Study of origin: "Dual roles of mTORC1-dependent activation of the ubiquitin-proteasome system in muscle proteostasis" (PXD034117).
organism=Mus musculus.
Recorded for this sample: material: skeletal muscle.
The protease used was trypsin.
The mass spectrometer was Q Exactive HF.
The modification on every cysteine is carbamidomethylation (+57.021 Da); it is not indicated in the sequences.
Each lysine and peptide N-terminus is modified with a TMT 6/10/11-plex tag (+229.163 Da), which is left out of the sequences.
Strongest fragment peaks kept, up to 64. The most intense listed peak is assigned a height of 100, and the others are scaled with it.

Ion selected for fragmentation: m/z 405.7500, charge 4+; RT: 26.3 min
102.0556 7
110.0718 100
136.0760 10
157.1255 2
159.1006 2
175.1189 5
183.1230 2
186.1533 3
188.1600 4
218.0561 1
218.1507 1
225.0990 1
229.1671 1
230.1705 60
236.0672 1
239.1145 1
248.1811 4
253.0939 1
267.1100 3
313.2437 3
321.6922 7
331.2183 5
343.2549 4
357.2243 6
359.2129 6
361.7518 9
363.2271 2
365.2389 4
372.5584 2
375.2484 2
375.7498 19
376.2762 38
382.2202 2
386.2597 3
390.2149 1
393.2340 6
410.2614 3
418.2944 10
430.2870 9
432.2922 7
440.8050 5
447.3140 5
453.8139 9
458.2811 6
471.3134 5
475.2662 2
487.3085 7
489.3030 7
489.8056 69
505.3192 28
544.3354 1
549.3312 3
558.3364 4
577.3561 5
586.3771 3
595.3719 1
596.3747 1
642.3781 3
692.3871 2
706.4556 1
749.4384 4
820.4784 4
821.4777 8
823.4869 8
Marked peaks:
E immonium: 102.0556
H immonium: 110.0718
Y immonium: 136.0760
internal DH-CO: 225.0990
whole tag: 230.1705
internal HE-CO: 239.1145
internal DH: 253.0939
internal HE: 267.1100
y3 2+: 321.6922
a1: 365.2389
b5 3+: 372.5584
b2 2+: 375.7498
y1: 376.2762
b1: 393.2340
b3 2+: 432.2922
y2-H2O: 487.3085
b4 2+: 489.8056
y2: 505.3192
b5-H2O 2+: 549.3312
b5 2+: 558.3364
internal KLD: 586.3771
y3: 642.3781
Candidates, best first:
1. YKLDHEK [0.95]
Chemical formula: C66[13C]12H125N14[15N]3O19; Calculated monoisotopic mass: 1618.9651 Da; Precursor mass error: +3.6 ppm; Bond coverage: 6 of 6; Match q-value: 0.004; Residues whose order the peaks leave open: none